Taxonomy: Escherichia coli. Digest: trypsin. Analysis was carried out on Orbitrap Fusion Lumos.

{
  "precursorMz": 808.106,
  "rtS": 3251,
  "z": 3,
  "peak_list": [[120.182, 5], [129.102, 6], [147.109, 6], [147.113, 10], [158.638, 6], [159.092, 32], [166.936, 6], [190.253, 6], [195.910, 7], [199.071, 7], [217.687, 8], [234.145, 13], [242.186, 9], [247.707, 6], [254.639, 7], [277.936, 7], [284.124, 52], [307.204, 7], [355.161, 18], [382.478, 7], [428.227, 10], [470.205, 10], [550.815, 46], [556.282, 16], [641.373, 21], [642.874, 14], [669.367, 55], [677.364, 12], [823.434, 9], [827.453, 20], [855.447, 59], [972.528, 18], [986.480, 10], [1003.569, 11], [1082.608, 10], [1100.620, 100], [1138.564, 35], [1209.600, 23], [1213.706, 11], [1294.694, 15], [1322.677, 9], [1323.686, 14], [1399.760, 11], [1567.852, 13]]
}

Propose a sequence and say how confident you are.
RAEQAIWPADALPGIRPQFASK
Reliability: 0.99
Competing matches: none in contention

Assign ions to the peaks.
147.113 [y1], 234.145 [y2], 677.364 [y6], 1003.569 [y9], 1100.620 [y10], 550.815 [y10^2+], 1213.706 [y11], 642.874 [y12^2+], 1399.760 [y13], 1567.852 [y15], 556.282 [b5], 669.367 [b6], 855.447 [b7], 428.227 [b7^2+], 1138.564 [b10], 1209.600 [b11], 1322.677 [b12], 129.102 [y1-18], 1082.608 [y10-18], 641.373 [a6], 827.453 [a7], 1294.694 [a12], 284.124 [internal PAD], 355.161 [internal PADA], 470.205 [internal WPAD], 159.092 [immonium W], 1323.686 [b12 isotope]

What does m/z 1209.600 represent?
m/z 1209.600 is labelled b11, which refers to the first 11 residues (RAEQAIWPADA), charge 1+.

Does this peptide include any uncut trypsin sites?
1, located after R1.